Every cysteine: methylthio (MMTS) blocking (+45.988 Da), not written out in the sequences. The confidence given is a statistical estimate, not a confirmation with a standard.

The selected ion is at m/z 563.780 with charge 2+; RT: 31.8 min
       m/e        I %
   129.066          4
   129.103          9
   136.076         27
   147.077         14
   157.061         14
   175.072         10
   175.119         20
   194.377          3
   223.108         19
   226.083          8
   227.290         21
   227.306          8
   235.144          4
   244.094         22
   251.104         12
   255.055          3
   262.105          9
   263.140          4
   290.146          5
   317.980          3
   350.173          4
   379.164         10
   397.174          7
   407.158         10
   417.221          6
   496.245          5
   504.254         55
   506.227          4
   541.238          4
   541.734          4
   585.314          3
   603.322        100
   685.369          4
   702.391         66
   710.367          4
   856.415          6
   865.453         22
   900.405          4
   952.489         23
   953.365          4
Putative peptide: SSSYVVSNQR [99%]
Calculated mass: 1125.5415 Da | Intensity explained: 80% | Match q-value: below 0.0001 | Neutral mass: 1125.545 Da | Order not fixed by the main ion series: N8-Q9
Peak identities: 175.119 y1+, 417.221 y3+, 504.254 y4+, 603.322 y5+, 702.391 y6+, 865.453 y7+, 952.489 y8+, 175.072 b2+, 262.105 b3+, 585.314 y5-H2O+, 685.369 y6-NH3+, 157.061 b2-H2O+, 244.094 b3-H2O+, 407.158 b4-H2O+, 506.227 b5-H2O+, 147.077 a2+, 223.108 int SY-CO, 235.144 int YV-CO, 251.104 int SY, 263.140 int YV, 350.173 int SYV, 136.076 immonium Y

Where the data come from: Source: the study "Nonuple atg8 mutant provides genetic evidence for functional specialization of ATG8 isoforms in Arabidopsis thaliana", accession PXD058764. Organism of origin: Arabidopsis thaliana. Experimental condition: strain: Col-0; material: seedlings, 7-day-old; extract: streptavidin pull-down of biotinylated proteins, on-bead trypsin digest. Digest: trypsin. Instrument used: Orbitrap Exploris 480. Fragmentation used: HCD.